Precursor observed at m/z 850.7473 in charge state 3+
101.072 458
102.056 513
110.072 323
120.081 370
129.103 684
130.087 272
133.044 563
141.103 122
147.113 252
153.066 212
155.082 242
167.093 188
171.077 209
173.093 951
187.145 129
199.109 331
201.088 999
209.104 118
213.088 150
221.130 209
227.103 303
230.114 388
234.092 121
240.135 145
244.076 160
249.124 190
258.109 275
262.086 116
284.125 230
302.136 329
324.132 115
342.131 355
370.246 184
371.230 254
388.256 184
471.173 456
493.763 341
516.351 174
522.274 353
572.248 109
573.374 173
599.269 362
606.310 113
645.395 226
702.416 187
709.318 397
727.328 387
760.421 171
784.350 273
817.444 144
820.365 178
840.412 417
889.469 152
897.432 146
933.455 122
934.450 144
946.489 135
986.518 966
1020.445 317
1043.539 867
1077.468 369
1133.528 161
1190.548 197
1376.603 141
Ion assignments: immonium Q 101.07 | immonium E 102.06 | immonium H 110.07 | immonium F 120.08 | y1-18 129.10 | y1-17 130.09 | immonium C(cam) 133.04 | y1 147.11 | a2 173.09 | b2 201.09 | b3-18 284.13 | b3 302.14 | int HAD 324.13 | int PED 342.13 | y3-18 370.25 | y3-17 371.23 | y3 388.26 | int PEDE 471.17 | y8(2+) 522.27 | y4 573.37 | y5 702.42 | int PEDEK[Carbamidomethyl]Q 784.35 | y6 817.44 | y7 946.49 | b9 1020.45 | y8 1043.54 | b10 1133.53 | b12-18 1376.60
Suggested sequence: AETFTFHADIC[Carbamidomethyl]TLPEDEK[Carbamidomethyl]QIK
Posterior probability: 25%
Next best: AETFTFHADIC[Carbamidomethyl]TLPEDE[Carbamidomethyl]KQIK [15%]; AETFTFHADIC[Carbamidomethyl]TLPE[Carbamidomethyl]DEKQIK [15%]; AETFTFHADIC[Carbamidomethyl]TLPED[Carbamidomethyl]EKQIK [10%]

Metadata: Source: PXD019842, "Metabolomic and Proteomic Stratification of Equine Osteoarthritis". The sample was taken from Equus caballus. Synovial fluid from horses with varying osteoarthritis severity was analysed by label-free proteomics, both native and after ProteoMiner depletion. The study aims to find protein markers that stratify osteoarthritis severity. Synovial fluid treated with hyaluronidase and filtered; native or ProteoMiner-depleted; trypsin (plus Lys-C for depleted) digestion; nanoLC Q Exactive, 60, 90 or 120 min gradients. Sample details: material: synovial fluid; extract: native (no depletion). The digestion used trypsin. Tandem mass spectra were obtained on Q Exactive.